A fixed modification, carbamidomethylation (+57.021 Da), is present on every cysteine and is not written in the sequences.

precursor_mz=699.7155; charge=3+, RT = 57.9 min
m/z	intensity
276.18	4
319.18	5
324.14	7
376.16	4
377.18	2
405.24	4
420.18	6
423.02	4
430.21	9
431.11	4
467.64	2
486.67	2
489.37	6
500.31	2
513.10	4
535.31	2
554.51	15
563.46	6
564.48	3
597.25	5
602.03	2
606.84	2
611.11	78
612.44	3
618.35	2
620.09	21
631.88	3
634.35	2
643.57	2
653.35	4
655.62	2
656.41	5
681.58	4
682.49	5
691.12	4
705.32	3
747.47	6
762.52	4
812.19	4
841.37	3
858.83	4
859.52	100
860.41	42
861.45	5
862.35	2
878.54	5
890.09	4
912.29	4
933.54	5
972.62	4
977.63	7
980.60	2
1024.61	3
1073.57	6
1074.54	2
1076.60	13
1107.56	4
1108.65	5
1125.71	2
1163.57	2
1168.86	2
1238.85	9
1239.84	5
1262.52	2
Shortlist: {"RLEAAGVDVLTIPGSELGSGR": "firm, 99%"}
Precursor mass error: +1.0 ppm | Explained intensity: 69% | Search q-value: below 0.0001 | From protein: Arginine deiminase (arcA, U1EWG7) | Protein positions: 368-388 | Protein's organism: Cutibacterium granulosum | Measured neutral mass: 2096.125 Da
Labelled peaks: 319.18 [y(3)], 376.16 [y(4)], 430.21 [y(9)^2+], 489.37 [y(5)], 513.10 [b(10)^2+], 554.51 [b(11)-18^2+], 563.46 [b(11)^2+], 611.11 [b(12)-18^2+], 618.35 [y(6)], 620.09 [b(12)^2+], 705.32 [y(7)], 762.52 [y(8)], 859.52 [y(9)], 860.41 [y(9) iso1], 890.09 [b(18)^2+], 933.54 [b(19)^2+], 972.62 [y(10)], 1024.61 [b(10)], 1073.57 [y(11)], 1074.54 [y(11) iso1], 1125.71 [b(11)], 1238.85 [b(12)], 1239.84 [b(12) iso1]

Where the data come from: Sample: Cutibacterium granulosum DSM 20700. The protease here was trypsin. Tandem mass spectra were obtained on Orbitrap Fusion Lumos by means of CID fragmentation. Expect fragment mass errors of up to 0.5 m/z.